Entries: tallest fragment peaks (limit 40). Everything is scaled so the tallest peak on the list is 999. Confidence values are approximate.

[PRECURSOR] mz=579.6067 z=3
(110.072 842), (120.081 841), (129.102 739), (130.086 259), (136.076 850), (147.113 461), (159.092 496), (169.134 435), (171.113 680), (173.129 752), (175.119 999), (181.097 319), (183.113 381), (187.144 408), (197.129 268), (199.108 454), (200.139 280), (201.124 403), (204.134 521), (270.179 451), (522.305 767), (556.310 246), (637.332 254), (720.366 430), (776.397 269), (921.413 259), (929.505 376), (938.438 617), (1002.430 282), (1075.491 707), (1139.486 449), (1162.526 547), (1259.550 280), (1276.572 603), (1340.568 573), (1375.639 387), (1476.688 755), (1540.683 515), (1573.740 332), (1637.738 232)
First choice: VPTVNSHW[Dioxidation]M[Oxidation]DSFIR - probable
Elemental formula: C76H113N21O24S; Precursor mass error: -0.3 ppm; Matched intensity: 60%; Backbone bonds with an ion: 8 of 13; Measured neutral mass: 1735.798 Da
Annotated peaks: 175.12: y1, 110.07: imm H, 120.08: imm F, 522.31: y4, 1476.69: y12-CH4SO, 1075.49: y8-CH4SO, 938.44: y7-CH4SO, 1276.57: y10-CH4SO, 1340.57: y10, 1162.53: y9-CH4SO, 1540.68: y12, 159.09: imm W, 270.18: a3, 1139.49: y8, 169.13: a2, 720.37: y6-CH4SO, 1375.64: y11-CH4SO, 1573.74: y13-CH4SO, 1002.43: y7, 197.13: b2, 637.33: y5, 1637.74: y13

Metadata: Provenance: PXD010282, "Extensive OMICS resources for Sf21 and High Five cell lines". Species listed for the study: Spodoptera frugiperda and Trichoplusia ni. Sample conditions: strain: Sf21; material: cells; extract: tryptic peptides, high pH reversed-phase prefractionated; method: MaxQuant Andromeda peak list, HCD FTMS. The peptides come from proteins digested with trypsin. Fragment peaks have been charge-reduced to 1+ wherever their charge could be determined.